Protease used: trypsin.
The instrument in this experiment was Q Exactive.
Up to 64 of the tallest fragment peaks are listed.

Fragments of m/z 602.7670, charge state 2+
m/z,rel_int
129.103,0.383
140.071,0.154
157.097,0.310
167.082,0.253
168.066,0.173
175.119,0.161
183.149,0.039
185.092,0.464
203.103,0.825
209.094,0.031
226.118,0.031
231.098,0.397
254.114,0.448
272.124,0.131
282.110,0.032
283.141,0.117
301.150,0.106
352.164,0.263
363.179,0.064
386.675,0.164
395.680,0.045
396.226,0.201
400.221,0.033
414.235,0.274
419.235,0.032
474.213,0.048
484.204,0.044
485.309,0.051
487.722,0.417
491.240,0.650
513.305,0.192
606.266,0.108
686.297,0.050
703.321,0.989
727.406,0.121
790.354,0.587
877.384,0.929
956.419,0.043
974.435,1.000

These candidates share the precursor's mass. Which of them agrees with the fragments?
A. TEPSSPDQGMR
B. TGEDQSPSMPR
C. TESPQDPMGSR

Option: A; peptide: TEPSSPDQGMR. Matched fragment ions of the b and y series: 12 for A, 1 for B and 6 for C.

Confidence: confident, 99%
Peak identities: 175.119 is y1; 363.179 is y3; 491.240 is y4; 606.266 is y5; 703.321 is y6; 352.164 is y6^2; 790.354 is y7; 395.680 is y7^2; 877.384 is y8; 974.435 is y9; 487.722 is y9^2; 231.098 is b2; 474.213 is y4-NH3; 686.297 is y6-NH3; 386.675 is y7-H2O^2; 956.419 is y9-H2O; 484.204 is b5-H2O; 203.103 is a2; 157.097 is int(PS-CO); 167.082 is int(PS-H2O); 185.092 is int(PS); 254.114 is int(PSS-H2O); 272.124 is int(PSS)